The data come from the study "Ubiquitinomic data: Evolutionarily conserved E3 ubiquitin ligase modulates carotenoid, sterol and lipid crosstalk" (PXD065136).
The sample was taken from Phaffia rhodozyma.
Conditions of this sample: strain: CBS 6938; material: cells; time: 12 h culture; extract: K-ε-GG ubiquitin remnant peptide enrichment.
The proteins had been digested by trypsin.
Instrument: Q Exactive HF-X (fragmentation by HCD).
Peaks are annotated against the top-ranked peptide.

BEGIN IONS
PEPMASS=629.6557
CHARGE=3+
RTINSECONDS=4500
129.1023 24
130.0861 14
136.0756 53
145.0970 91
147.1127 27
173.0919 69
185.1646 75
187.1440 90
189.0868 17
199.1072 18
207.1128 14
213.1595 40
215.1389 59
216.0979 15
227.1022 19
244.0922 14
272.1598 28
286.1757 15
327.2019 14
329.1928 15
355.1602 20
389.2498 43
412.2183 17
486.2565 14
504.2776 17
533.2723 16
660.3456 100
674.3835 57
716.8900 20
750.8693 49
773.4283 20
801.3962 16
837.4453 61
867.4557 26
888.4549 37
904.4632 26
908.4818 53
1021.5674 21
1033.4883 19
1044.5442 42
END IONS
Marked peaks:
129.1023 y1-H2O
130.0861 y1-NH3
145.0970 a2
147.1127 y1
173.0919 b2
286.1757 b3
355.1602 int(PEQ)
533.2723 y4
750.8693 y11^2
801.3962 y12^2
1033.4883 y7
Best match: TALTPEQLEEK(gg)AWEK - high, 99%
PTMs: a diglycine remnant of ubiquitin on K11; Molecular formula: C83H131N21O29; Precursor error: +1.6 ppm; Intensity explained: 26%; Protein match: DUF1212-domain-containing protein (A0A0F7SW14); Position in protein: 379-393; Residues whose order the peaks leave open: T1-A2, P5-L8, E9-K11, A12-E14
Probable co-eluting peptide: TLGVDIPAYPGR (2+), giving b2 215.1389, b3 272.1598, y3 329.1928, b5 486.2565, y6 660.3456, y7 773.4283, y8 888.4549, y10 1044.5442